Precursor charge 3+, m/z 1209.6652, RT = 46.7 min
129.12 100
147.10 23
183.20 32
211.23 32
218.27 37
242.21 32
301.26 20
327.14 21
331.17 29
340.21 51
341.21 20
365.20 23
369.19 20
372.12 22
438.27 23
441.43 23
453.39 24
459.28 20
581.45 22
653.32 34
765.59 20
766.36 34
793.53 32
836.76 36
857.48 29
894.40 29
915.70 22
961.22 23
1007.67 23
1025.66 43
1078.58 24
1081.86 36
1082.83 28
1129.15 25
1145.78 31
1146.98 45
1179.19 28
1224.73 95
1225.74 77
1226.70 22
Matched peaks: 147.10 = y1 +K; 218.27 = y2 +A; 331.17 = y3 +L; 459.28 = y4 +Q; 1224.73 = y11; 242.21 = b2 +LK; 1081.86 = b18 2+; 1145.78 = b19 2+ +Q; 129.12 = y1-H2O; 441.43 = y4-H2O; 1007.67 = b9-NH3; 581.45 = b5 or b10 2+; 915.70 = y16 2+ or y8; 1225.74 = y11 13C
Peptide candidates:
1) LKPLELTQTHWVTLHNIHQLPPDQSQIQLAK, probability 0.90
PTMs: none
Chemical formula: C165H264N46O46
Share of listed intensity explained: 44%
Bonds covered: 8 of 30
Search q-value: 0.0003
Protein match: Transcriptional regulator SlyA (slyA, P0A8W3)
Protein positions: 24-54

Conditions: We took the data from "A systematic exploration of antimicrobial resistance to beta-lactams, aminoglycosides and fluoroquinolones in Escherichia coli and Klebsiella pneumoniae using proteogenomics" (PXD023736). The analysed material came from Escherichia coli. Experimental condition: material: cell pellet; medium: Mueller-Hinton II broth; time: overnight culture. Protease used: trypsin. Mass spectrometer Orbitrap Fusion Lumos, fragmentation HCD. MS2 resolution: low (0.5 m/z tolerance).